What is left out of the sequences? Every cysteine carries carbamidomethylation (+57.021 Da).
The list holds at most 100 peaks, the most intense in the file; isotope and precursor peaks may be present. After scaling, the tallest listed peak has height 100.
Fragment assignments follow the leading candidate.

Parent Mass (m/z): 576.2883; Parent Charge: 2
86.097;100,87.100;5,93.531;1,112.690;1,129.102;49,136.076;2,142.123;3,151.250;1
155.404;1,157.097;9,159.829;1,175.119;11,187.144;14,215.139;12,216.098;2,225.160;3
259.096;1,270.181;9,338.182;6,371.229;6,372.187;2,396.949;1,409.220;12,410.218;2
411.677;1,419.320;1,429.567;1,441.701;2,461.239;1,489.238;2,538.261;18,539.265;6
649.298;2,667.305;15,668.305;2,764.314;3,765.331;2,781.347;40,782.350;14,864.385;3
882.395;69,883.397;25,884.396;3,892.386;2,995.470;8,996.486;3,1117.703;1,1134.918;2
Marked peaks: 86.10 imm L/I | 87.10 imm L/I isotope | 129.10 a2 | 136.08 imm Y | 157.10 b2 | 175.12 y1 | 187.14 internal IT-CO | 215.14 internal IT | 216.10 internal TN | 270.18 b3 | 338.18 y2 | 371.23 b4 | 409.22 y3 | 441.70 y7^2+ | 489.24 y8-H2O^2+ | 538.26 y4 | 539.27 y4 isotope | 649.30 y5-H2O | 667.31 y5 | 668.31 y5 isotope | 764.31 y6-NH3 | 781.35 y6 | 782.35 y6 isotope | 864.39 y7-H2O | 882.40 y7 | 883.40 y7 isotope | 884.40 y7 2nd isotope | 995.47 y8
Best candidate: GVITNEEAYR
Assignment confidence: very strong
Mass error: +0.2 ppm
Bonds covered: 8 of 9
Organism: Helicobacter pylori
Residues whose order the peaks leave open: G1-V2

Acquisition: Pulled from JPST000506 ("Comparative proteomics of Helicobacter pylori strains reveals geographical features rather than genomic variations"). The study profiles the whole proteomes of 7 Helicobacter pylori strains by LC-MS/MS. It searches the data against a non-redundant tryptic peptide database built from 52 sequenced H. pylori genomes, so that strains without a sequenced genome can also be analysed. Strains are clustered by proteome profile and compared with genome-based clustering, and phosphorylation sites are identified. The sample: organism: Helicobacter pylori. Cleavage enzyme: trypsin.